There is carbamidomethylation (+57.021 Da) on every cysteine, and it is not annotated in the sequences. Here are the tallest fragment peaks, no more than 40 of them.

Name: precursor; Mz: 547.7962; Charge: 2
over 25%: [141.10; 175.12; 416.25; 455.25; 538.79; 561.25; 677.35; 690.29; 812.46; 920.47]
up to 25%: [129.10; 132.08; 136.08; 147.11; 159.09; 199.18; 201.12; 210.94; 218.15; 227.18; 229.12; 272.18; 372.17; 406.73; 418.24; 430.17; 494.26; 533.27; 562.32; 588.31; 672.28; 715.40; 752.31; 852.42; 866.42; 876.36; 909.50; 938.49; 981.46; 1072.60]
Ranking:
  LLVVDDKDR with a sodium ion in place of a proton (+21.982 Da); the site is not settled (confidence 90%)
Organism: Brucella abortus
Interpreted peaks: y1+ +R at 175.12 | y3+ +KD at 418.24 | y4+ +D at 533.27 | b2+ +LL at 227.18 | b5+ +VVD(+21.98) at 562.32 | b6+ +D at 677.35 | b8+ +KD at 920.47 | y6-NH3+ at 752.31 | a2+ at 199.18 | prec-H2O++ at 538.79

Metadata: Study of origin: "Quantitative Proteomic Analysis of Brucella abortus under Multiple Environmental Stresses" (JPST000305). Biological source: Brucella abortus. Conditions of this sample: strain: 104-M; material: cells. enzyme=trypsin. Instrument used: Q Exactive.